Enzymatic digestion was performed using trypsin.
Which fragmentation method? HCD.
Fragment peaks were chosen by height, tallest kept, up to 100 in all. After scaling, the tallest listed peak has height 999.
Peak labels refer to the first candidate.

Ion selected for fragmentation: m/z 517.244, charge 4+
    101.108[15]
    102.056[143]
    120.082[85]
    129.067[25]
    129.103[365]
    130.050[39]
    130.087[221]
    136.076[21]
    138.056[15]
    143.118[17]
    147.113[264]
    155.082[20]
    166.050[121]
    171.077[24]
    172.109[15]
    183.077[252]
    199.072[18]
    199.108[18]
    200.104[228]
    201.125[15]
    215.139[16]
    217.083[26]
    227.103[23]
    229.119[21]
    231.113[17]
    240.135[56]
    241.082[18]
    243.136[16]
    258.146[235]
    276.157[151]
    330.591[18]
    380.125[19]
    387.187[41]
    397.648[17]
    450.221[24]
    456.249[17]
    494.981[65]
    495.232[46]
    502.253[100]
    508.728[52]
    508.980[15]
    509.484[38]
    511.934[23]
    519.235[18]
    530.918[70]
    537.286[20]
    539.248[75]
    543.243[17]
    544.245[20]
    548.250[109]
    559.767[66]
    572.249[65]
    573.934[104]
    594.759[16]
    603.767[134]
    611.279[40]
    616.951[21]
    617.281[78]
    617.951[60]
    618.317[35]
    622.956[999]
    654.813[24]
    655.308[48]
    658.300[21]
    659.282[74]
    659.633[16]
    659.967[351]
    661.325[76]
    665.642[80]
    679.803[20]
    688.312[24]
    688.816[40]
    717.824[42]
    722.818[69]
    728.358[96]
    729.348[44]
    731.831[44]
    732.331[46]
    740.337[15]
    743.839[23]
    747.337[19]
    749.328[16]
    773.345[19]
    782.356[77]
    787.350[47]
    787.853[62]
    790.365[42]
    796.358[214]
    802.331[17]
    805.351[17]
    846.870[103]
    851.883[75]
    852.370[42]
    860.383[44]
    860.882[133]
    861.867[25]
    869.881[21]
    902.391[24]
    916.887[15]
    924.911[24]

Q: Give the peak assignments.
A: y15+++ at 622.956, y1-H2O at 129.103, y1 at 147.113, b2-NH3 at 183.077, y2-H2O at 258.146, b2 at 200.104, y1-NH3 at 130.087, y2 at 276.157, E immonium at 102.056, y10++ at 603.767, int(FERD) at 548.250, y14+++ at 573.934, F immonium at 120.082, y16+++ at 665.642, y9++ at 539.248, y14-NH3++ at 851.883, y13+++ at 530.918, y12++ at 717.824, y3-H2O at 387.187, int(SE) at 217.083, int(DL) at 229.119, b6 at 747.337, int(SE-H2O) at 199.072, y6 at 749.328, int(LQ[Deamidated]) at 243.136, int(LQ[Deamidated]-CO) at 215.139, y10-H2O++ at 594.759, K immonium at 101.108, int(DL-CO) at 201.125, a2 at 172.109

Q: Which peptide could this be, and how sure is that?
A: AQFERDLQ[Deamidated]GRDEQSEEK, probability 95%